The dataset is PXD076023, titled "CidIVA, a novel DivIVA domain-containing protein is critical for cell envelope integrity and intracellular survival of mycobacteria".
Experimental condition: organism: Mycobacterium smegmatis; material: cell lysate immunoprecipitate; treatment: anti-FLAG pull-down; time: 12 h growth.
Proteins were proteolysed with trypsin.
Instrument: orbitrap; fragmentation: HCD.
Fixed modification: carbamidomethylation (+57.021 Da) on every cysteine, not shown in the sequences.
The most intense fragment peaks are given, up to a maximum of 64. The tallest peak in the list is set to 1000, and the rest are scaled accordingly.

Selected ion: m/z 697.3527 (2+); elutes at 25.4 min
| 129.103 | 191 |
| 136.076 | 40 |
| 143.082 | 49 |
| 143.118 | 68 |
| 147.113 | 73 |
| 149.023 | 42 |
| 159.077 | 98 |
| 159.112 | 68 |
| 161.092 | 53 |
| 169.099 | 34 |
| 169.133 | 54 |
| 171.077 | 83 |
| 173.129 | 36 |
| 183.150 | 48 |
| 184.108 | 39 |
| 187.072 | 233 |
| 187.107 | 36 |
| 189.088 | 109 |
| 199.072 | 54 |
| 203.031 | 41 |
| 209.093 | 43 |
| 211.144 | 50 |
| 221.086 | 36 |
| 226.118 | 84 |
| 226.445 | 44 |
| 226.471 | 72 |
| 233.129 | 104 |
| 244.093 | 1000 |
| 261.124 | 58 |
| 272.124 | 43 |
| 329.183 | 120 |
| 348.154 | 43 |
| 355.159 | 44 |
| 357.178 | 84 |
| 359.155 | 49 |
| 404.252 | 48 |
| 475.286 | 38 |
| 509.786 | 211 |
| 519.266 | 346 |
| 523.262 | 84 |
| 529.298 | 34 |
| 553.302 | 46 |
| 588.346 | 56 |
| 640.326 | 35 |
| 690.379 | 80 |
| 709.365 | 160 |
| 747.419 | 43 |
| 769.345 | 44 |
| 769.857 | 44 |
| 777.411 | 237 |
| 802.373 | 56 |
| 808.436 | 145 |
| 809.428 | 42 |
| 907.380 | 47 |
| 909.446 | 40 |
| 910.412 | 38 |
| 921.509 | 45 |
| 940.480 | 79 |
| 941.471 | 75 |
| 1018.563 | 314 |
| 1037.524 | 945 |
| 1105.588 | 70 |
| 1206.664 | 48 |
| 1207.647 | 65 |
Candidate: DAGLPYSSQASVAK
Confidence: 99%
Not ruled out: nothing close
Modifications: none | Precursor error: +1.7 ppm | Backbone bonds with an ion: 9 of 13 | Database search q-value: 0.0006 | Neutral mass: 1392.691 Da | Order taken from the database: D1-A2, S8-Q9, S11-A13
Matched peaks:
y1+	147.113
y4+	404.252
y5+	475.286
y7+	690.379
y8+	777.411
y9+	940.480
y10+	1037.524
y10++	519.266
y12+	1207.647
b2+	187.072
b3+	244.093
b4+	357.178
y1-H2O+	129.103
a2+	159.077
a4+	329.183
internal SV-CO	159.112
internal SV-H2O	169.099
internal LP-CO	183.150
internal SV	187.107
internal LP	211.144
internal PY-CO	233.129
internal PY	261.124
internal PYS	348.154
Imm-Y	136.076